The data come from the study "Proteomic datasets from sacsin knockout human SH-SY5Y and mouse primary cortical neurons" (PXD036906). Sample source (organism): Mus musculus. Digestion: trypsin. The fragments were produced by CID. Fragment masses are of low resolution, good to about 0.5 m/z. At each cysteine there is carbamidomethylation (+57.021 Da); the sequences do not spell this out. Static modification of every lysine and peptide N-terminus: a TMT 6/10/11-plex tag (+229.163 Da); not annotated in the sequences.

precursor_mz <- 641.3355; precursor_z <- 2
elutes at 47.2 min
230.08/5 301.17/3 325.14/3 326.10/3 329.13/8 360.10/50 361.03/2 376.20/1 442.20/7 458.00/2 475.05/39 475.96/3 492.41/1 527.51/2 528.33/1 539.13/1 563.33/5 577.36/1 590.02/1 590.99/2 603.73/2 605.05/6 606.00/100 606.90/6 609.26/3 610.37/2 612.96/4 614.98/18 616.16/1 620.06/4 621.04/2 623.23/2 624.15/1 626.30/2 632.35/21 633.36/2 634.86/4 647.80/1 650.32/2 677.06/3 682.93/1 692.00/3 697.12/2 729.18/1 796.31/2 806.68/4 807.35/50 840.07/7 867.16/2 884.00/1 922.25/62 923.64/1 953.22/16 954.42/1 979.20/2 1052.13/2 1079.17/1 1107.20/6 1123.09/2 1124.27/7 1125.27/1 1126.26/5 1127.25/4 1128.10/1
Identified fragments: y3 +GQR = 360.10, y4 +D = 475.05, y6 +SD = 677.06, y7 +Y = 840.07, y8 +L = 953.22, b1 +V = 329.13, b2 +L = 442.20, b3 +Y = 605.05, b5 +SD = 807.35, b6 +D = 922.25, b8 +GQ = 1107.20, a1 = 301.17, precursor-H2O(2+) = 632.35, y3 13C = 361.03, y4 13C = 475.96, y8 13C = 954.42
Suggested sequence: VLYSDDGQR
Probability correct: 99%
Lower-ranked matches: none close
Mass error: +0.1 ppm
Intensity explained: 55%
Source protein: Discoidin, CUB and LCCL domain-containing protein 2 (Dcbld2, Q91ZV3)
Precursor neutral mass: 1280.656 Da
Residues the ladder does not order: S4-D5, G7-Q8